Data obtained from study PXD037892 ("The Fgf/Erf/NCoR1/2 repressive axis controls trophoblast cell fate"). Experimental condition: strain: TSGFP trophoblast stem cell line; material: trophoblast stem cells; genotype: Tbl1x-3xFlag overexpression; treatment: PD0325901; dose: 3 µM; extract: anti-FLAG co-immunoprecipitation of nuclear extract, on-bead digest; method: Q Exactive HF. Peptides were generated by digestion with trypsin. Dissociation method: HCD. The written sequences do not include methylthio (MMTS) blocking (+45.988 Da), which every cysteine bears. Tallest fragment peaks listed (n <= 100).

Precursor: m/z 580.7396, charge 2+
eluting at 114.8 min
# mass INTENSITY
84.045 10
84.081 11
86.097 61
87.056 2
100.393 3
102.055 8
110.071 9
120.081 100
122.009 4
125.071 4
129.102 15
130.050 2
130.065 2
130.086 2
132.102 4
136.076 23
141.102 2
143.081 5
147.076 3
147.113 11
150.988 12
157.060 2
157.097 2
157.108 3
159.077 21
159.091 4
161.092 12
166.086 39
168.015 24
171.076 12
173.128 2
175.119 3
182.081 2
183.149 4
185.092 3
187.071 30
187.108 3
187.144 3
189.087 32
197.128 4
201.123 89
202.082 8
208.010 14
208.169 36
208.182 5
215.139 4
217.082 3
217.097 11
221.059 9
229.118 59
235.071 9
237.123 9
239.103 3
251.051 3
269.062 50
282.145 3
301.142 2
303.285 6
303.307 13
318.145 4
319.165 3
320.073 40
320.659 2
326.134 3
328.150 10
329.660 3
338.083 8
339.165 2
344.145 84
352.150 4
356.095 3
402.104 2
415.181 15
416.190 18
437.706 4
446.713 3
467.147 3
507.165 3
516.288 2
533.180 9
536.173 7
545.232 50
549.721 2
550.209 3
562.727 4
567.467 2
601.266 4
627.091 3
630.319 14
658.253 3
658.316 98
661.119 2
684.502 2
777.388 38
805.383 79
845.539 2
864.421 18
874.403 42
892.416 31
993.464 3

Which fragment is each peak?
{"168.015": "y1 +C", "269.062": "y2 +T", "356.095": "y3 +S", "416.190": "b4", "545.232": "b5 +E", "658.316": "b6 +L", "329.660": "b6(2+)", "805.383": "b7 +F", "892.416": "b8 +S", "446.713": "b8(2+)", "993.464": "b9 +T", "251.051": "y2-18", "338.083": "y3-18", "320.659": "b6-18(2+)", "874.403": "b8-18", "437.706": "b8-18(2+)", "630.319": "a6", "777.388": "a7", "864.421": "a8", "84.045": "imm E-18", "86.097": "imm L/I", "102.055": "imm E", "120.081": "imm F"}

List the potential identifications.
RGSDELFSTC - high

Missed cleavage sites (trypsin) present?
Yes, 1: after R1.